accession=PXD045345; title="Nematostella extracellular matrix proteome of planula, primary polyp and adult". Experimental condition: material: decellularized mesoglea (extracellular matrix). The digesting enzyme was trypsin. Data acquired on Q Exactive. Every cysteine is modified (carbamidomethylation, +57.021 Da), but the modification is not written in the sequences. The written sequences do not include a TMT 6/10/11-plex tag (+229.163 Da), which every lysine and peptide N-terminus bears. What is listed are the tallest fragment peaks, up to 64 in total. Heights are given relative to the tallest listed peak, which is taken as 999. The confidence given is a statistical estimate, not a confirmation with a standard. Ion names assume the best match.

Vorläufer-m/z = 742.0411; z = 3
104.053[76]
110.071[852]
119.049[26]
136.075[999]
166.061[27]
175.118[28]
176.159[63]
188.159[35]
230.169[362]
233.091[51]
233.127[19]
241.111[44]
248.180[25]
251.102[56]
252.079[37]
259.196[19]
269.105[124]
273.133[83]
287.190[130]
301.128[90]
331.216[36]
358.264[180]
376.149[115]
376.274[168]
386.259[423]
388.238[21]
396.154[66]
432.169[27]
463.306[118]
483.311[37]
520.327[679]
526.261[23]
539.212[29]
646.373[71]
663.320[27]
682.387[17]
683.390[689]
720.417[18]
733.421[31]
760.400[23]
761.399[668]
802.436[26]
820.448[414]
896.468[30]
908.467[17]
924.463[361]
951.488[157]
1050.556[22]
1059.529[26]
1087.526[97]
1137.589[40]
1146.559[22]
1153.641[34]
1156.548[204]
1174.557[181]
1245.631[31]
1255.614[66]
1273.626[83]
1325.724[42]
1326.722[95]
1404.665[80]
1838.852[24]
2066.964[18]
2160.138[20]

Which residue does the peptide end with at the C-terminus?
Residue: lysine (K).

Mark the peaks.
376.274 (y1 +K), 463.306 (y2 +S), 520.327 (y3 +G), 683.390 (y4 +Y), 820.448 (y5 +H), 951.488 (y6 +M), 1050.556 (y7 +V), 1137.589 (y8 +S), 1838.852 (y13), 287.190 (b1 +G), 386.259 (b2 +V), 483.311 (b3 +P), 646.373 (b4 +Y), 761.399 (b5 +D), 924.463 (b6 +Y), 1087.526 (b7 +Y), 1174.557 (b8 +S), 1273.626 (b9 +V), 1404.665 (b10 +M), 802.436 (y5-H2O), 1156.548 (b8-H2O), 1255.614 (b9-H2O), 259.196 (a1), 358.264 (a2), 896.468 (a6), 1059.529 (a7), 1146.559 (a8), 1245.631 (a9), 233.091 (int YS-H2O), 241.111 (int MH-CO), 251.102 (int YS), 269.105 (int MH), 273.133 (int HY-CO), 301.128 (int HY), 376.149 (int PYD), 432.169 (int MHY), 539.212 (int PYDY), 104.053 (imm. M), 110.071 (imm. H), 136.075 (imm. Y), 230.169 (whole tag)

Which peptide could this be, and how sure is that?
GVPYDYYSVMHYGSK
How sure: 99%
Lower-ranked matches: none in contention